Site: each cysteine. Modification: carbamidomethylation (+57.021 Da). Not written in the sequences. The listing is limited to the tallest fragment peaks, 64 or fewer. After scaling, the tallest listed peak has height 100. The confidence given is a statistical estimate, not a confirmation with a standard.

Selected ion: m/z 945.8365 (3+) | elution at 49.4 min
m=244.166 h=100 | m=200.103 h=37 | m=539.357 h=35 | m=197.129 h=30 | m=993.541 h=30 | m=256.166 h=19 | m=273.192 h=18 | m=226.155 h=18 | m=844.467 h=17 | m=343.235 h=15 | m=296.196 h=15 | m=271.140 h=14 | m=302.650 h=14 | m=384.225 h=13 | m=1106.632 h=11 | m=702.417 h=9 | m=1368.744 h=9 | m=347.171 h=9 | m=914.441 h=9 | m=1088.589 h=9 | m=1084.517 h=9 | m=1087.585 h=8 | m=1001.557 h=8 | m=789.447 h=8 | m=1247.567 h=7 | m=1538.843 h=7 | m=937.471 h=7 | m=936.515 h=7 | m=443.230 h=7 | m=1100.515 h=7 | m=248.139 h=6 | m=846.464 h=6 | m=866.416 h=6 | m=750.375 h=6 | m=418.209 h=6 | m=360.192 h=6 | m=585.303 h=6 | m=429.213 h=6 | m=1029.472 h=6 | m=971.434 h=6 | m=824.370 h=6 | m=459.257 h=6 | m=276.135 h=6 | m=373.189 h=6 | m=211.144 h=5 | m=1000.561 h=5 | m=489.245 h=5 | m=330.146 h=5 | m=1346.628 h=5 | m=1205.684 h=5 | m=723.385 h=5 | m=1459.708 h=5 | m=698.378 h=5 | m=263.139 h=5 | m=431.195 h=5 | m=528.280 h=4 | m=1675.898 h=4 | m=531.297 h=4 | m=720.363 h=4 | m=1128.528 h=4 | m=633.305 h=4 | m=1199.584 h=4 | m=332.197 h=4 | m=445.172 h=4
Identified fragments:
m/z 244.166: y2
m/z 200.103: internal AQ
m/z 539.357: y5
m/z 197.129: internal PV
m/z 993.541: y9
m/z 256.166: b3
m/z 226.155: y2-H2O
m/z 343.235: y3
m/z 296.196: internal PVV
m/z 271.140: internal AAQ
m/z 384.225: b4
m/z 1106.632: y10
m/z 702.417: y6
m/z 1368.744: y12
m/z 347.171: internal AQF
m/z 789.447: y7
m/z 1538.843: y14
m/z 936.515: y8
m/z 248.139: internal QF-CO
m/z 418.209: internal AAQF
m/z 360.192: internal YPV
m/z 585.303: b6-NH3
m/z 459.257: internal YPVV
m/z 276.135: internal QF
m/z 373.189: internal MLQ
m/z 1205.684: y11
m/z 263.139: internal YV
m/z 431.195: internal DAML
m/z 1675.898: y15
m/z 531.297: b5
First choice: LAAQFADAMLQHGIYVIGFSYPVVPK (confidence 0.99)
Modifications: none; Matched intensity: 66%; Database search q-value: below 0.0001; Taxon: Echinococcus multilocularis; Observed mass: 2834.488 Da; Order taken from the database: L1-A3, A6-Q11, G13-I14, P22-V23, P25-K26

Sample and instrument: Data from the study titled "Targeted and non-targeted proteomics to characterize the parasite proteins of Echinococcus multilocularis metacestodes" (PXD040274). Sample from Echinococcus multilocularis. The sample: material: metacestode vesicle tissue; method: nanoLC C18, Q Exactive, data-dependent label-free. The sample was digested using trypsin. Fragmentation was done with HCD.